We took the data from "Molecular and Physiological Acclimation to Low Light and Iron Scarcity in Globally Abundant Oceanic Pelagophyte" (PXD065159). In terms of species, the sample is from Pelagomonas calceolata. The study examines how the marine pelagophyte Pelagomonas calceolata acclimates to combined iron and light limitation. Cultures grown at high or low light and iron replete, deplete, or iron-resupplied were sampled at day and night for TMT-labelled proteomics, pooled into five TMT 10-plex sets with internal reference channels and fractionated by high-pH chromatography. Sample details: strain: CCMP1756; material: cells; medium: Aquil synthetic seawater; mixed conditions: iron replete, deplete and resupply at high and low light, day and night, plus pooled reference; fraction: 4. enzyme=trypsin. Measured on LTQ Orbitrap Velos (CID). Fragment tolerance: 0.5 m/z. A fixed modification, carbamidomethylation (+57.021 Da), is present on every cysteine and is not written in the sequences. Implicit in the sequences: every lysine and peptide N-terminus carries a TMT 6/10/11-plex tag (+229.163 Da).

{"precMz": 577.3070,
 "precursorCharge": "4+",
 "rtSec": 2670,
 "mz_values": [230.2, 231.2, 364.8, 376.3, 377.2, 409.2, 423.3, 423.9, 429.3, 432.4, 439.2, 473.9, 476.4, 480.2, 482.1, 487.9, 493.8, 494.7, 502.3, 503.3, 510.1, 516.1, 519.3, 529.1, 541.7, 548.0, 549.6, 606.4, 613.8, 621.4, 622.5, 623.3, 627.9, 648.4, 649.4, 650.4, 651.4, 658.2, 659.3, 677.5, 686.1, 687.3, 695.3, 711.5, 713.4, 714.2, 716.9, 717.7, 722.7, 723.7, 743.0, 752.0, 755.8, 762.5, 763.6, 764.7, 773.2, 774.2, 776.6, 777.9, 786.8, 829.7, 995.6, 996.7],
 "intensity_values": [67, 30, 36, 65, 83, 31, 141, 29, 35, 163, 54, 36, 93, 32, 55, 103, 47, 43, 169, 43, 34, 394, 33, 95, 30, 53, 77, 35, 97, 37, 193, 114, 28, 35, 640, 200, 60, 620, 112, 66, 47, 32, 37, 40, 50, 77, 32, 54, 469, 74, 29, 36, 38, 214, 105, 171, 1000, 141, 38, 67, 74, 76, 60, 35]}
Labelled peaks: y9^2 622.5, y10^2 658.2, y11^2 722.7, y12^2 773.2, y13^2 829.7, b4 502.3, b5 649.4, b6 762.5, b7^2 432.4, y9-NH3^2 or y9-H2O^2 613.8, b4 iso1 503.3, b5 iso1 650.4, b6 iso1 763.6
Candidates:
- ASGGFITEAQEEEIRQRR 0.99
Mods: only the fixed ones
Elemental formula: C94[13C]4H161N30[15N]O33
Monoisotopic mass: 2305.1978 Da
Error: +0.5 ppm
Backbone bonds with an ion: 6 of 17
Measured neutral mass: 2305.199 Da
Order taken from the database: A1-G4, Q10-R18